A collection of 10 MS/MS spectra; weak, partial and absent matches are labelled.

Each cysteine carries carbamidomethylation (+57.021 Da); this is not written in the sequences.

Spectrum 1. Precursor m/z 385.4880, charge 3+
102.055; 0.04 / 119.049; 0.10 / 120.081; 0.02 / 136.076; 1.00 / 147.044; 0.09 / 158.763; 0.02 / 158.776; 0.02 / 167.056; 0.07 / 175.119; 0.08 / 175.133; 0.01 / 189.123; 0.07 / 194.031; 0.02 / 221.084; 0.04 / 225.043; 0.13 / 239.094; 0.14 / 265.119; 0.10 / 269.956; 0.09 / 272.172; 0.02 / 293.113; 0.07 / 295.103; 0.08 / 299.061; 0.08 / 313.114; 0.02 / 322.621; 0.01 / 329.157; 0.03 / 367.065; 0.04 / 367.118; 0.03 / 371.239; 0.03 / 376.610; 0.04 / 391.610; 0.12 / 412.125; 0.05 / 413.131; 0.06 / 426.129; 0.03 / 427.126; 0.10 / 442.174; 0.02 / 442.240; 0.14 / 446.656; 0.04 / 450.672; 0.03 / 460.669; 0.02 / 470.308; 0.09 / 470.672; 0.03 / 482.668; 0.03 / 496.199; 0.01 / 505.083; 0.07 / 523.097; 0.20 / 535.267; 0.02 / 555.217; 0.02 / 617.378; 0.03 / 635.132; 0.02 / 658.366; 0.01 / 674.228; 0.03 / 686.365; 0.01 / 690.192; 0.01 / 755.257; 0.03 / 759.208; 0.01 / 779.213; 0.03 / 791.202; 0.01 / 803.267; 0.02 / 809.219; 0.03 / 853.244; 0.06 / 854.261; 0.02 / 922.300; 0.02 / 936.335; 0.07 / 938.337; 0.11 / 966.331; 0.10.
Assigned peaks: -
Ranked matches: no reliable match

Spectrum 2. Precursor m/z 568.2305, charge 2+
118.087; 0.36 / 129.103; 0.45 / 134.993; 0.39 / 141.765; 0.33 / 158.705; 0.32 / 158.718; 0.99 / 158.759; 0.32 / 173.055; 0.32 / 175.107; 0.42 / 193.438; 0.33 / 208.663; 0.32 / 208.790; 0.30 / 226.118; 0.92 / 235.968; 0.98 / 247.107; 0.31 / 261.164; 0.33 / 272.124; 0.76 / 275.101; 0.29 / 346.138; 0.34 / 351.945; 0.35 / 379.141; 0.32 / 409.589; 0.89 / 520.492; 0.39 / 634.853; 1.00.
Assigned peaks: -
Ranked matches: no peptide assigned

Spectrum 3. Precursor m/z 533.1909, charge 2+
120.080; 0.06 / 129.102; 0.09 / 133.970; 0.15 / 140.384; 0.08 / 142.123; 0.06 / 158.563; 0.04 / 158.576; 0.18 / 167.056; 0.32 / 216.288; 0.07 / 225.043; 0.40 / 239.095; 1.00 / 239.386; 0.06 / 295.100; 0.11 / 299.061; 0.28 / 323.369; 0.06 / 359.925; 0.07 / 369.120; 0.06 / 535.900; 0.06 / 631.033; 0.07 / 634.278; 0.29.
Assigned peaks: -
Ranked matches: unknown

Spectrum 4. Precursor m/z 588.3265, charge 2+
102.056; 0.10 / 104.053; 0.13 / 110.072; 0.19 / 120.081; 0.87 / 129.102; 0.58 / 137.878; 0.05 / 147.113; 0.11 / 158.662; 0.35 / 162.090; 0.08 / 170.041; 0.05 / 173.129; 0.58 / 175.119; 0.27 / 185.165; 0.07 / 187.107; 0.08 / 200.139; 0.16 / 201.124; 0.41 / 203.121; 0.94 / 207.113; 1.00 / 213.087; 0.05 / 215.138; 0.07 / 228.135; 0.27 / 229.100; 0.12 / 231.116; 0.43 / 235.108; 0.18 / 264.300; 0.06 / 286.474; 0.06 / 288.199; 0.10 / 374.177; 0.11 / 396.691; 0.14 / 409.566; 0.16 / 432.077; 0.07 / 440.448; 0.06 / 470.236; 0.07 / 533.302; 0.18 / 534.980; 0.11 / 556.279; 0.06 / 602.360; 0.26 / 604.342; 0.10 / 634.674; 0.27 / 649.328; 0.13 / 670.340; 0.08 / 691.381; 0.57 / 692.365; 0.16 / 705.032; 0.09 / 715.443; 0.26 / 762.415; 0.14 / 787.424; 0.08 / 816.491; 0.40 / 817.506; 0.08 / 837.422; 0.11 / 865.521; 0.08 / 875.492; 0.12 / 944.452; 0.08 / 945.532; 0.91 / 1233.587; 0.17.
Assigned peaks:
| m/z | ion |
|---|---|
| 175.119 | y1 |
| 288.199 | y2 |
| 602.360 | y5 |
| 715.443 | y6 |
| 816.491 | y7 |
| 945.532 | y8 |
| 231.116 | b2 |
| 556.279 | b5-18 |
| 203.121 | a2 |
| 102.056 | immonium E |
| 104.053 | immonium M |
Ranked matches:
1. MVETLSNLLR 95%
Theoretical neutral mass: 1174.6380 Da
Bond coverage: 6 of 9
Species: Homo sapiens

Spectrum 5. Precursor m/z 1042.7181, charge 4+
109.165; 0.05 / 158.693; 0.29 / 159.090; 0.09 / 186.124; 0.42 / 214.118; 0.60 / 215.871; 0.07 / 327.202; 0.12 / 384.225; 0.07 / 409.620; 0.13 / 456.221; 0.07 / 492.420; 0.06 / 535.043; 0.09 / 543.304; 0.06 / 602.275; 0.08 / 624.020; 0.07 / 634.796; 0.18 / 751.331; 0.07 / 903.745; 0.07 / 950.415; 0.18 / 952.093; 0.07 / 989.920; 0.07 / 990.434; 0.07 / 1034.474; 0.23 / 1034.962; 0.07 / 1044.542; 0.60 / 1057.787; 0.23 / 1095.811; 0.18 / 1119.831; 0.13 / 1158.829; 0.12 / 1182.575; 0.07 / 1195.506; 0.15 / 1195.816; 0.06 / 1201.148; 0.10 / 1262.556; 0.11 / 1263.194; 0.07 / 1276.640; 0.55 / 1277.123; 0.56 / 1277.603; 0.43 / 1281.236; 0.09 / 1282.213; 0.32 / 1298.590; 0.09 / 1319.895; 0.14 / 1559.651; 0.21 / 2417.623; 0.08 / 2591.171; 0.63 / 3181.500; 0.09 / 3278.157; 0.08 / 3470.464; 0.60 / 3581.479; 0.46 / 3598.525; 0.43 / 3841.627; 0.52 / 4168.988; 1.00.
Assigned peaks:
| m/z | ion |
|---|---|
| 950.415 | y9 |
| 1034.474 | y19^2 |
| 2591.171 | y24 |
| 3470.464 | y32 |
| 3598.525 | y33 |
| 3841.627 | y35 |
| 1281.236 | y35^3 |
| 214.118 | b2 |
| 327.202 | b3 |
| 384.225 | b4 |
| 3581.479 | y33-17 |
| 1298.590 | b12-17 |
| 1559.651 | b14-18 |
| 186.124 | a2 |
| 159.090 | immonium W |
Ranked matches:
1. NVLGWQDANSTEFDPTTSHPVVVDMPEHNPGQM[+15.9949]GGTMR 35%
2. NVLGWQDANSTEFDPTTSHPVVVDMPEHNPGQMGGTM[+15.9949]R 20%
3. something else 45%
The fragments leave the site open.

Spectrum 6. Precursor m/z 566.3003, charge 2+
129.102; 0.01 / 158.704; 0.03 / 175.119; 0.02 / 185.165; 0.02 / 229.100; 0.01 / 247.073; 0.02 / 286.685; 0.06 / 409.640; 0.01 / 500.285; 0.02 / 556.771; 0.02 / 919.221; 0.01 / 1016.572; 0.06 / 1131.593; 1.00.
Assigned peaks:
| m/z | ion |
|---|---|
| 175.119 | y1 |
| 286.685 | y4^2 |
| 1016.572 | y8 |
| 247.073 | b2 |
| 1131.593 | parent |
Ranked matches:
1. DMVVDIQRR 80%
2. something else 20%

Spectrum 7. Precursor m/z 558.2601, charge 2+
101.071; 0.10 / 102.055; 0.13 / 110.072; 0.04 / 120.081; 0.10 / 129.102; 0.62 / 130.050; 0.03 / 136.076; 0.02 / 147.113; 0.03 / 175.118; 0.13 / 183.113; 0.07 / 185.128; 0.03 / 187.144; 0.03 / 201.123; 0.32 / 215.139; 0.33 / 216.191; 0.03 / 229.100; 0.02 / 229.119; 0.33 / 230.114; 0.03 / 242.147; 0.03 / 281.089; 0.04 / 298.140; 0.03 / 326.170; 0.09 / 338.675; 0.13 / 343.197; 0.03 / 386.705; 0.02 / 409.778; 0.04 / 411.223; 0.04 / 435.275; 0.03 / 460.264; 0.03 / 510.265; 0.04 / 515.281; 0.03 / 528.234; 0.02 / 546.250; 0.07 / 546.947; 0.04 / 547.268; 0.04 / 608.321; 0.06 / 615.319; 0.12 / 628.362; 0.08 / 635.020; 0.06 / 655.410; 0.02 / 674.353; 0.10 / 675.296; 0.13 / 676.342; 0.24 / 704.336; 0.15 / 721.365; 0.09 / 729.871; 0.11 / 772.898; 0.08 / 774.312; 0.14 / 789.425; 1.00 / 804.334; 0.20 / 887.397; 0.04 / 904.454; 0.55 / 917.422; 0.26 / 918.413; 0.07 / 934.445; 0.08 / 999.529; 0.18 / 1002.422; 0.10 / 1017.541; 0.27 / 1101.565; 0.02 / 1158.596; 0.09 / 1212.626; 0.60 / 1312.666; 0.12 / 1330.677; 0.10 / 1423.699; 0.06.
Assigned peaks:
| m/z | ion |
|---|---|
| 175.118 | y1 |
| 1002.422 | y8 |
| 201.123 | b2 |
| 546.250 | b5 |
| 675.296 | b6 |
| 804.334 | b7 |
| 183.113 | b2-18 |
| 528.234 | b5-18 |
| 102.055 | immonium E |
| 110.072 | immonium H |
Ranked matches:
1. LSM[+15.9949]TPEEHR 40%
2. something else 60%

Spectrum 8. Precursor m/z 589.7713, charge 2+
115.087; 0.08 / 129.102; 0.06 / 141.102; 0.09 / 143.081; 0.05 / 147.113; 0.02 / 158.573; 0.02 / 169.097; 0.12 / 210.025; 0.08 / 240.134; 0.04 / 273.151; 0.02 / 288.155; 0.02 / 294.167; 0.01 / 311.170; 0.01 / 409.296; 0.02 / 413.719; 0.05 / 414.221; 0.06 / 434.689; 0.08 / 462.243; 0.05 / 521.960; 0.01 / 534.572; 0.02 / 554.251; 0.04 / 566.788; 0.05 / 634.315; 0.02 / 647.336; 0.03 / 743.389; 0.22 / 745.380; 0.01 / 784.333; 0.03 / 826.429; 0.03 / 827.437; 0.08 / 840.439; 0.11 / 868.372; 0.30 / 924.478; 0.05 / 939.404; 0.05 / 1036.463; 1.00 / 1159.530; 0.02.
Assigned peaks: -
Ranked matches: no reliable match

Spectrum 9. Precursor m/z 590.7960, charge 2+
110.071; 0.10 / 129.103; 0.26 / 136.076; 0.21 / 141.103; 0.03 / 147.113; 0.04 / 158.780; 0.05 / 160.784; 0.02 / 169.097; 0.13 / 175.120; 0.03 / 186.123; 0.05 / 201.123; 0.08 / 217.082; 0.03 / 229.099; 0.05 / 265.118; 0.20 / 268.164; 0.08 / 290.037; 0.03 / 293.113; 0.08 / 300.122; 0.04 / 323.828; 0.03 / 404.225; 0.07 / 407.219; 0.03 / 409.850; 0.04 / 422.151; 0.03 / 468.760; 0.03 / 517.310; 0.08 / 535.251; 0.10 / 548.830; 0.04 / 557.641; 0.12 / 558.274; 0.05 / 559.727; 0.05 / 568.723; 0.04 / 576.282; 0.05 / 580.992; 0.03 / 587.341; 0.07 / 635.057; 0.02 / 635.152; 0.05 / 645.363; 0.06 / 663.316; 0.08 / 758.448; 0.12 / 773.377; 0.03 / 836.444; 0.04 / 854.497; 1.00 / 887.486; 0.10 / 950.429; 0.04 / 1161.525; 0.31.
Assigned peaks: -
Ranked matches: no reliable match

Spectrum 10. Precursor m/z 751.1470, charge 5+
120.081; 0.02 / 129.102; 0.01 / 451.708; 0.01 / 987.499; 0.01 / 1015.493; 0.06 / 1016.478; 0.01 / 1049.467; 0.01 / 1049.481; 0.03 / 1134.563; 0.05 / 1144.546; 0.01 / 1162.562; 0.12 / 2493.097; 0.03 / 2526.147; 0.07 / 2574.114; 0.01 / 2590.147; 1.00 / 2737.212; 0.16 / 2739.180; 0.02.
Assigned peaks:
| m/z | ion |
|---|---|
| 2493.097 | y22 |
| 2590.147 | y23 |
| 2737.212 | y24 |
| 451.708 | b7^2 |
| 1015.493 | b8 |
| 1162.562 | b9 |
| 2526.147 | y23-64 |
| 1144.546 | b9-18 |
| 987.499 | a8 |
| 1134.563 | a9 |
| 120.081 | immonium F |
Ranked matches:
1. KEKEEEELFPESERPEMLSEQEHM[+15.9949]SISGSSAR 35%
2. KEKEEEELFPESERPEM[+15.9949]LSEQEHMSISGSSAR 25%
3. something else 40%
The fragments leave the site open.

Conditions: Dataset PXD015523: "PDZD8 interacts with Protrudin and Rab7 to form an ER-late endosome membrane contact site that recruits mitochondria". Derived from Homo sapiens. The proteins were cleaved with trypsin. Instrument = Q Exactive Plus. The peak lists were processed by MaxQuant, which moves fragments of known charge to their 1+ m/z.